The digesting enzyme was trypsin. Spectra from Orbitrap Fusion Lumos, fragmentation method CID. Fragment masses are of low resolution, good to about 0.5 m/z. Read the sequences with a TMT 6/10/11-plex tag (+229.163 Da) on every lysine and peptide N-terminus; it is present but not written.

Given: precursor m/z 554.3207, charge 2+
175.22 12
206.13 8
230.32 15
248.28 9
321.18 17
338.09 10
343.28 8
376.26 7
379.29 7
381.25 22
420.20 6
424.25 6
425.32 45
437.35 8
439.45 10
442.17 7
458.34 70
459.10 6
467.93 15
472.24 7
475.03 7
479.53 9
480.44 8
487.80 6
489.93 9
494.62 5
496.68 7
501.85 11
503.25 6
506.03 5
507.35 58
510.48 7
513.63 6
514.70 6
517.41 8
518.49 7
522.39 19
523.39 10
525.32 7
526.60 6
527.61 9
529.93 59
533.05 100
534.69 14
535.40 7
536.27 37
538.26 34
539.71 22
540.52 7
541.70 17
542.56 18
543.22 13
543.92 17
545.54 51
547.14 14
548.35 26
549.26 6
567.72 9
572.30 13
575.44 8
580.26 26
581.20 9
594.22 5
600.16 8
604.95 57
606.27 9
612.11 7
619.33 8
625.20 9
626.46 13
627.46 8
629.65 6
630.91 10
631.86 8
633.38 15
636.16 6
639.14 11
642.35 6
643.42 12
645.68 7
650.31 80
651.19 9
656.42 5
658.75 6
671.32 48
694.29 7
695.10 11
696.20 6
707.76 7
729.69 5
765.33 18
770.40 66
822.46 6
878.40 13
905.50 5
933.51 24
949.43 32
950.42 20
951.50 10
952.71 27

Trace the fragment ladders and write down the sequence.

The precursor, m/z 554.3207 with charge state 2+, has neutral mass 1106.627 Da.

The y series is read from the C-terminus and starts from water plus a proton (19.018):
y1 175.22: +156.20 = R
y2 338.09: +162.87 = Y
y3 437.35: +99.26 = V
y4 536.27: +98.92 = V
y5 650.31: +114.04 = N
y6 765.33: +115.02 = D
Intact peptide (MH+) less the final y ion: 342.30 = L/I with the terminal +229.16

b series (read from the N-terminus; start 1.007, a proton):
b1 343.28: +342.27 = L/I with the terminal +229.16
b2 458.34: +115.06 = D
b3 572.30: +113.96 = N
b4 671.32: +99.02 = V
b5 770.40: +99.08 = V
b6 933.51: +163.11 = Y
The whole peptide (MH+ - H2O) lies 156.11 above the last b ion, matching R

The match is the peptide LDNVVYR. Its calculated mass is 1106.629 Da. The mass differences alone cannot distinguish L from I.

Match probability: 99%
Ions assigned: 175.22: y1, 338.09: y2, 437.35: y3, 536.27: y4, 650.31: y5, 765.33: y6, 343.28: b1, 458.34: b2, 572.30: b3, 671.32: b4, 770.40: b5, 933.51: b6, 420.20: y3-NH3, 905.50: a6, 545.54: precursor-H2O²⁺, 651.19: y5 isotope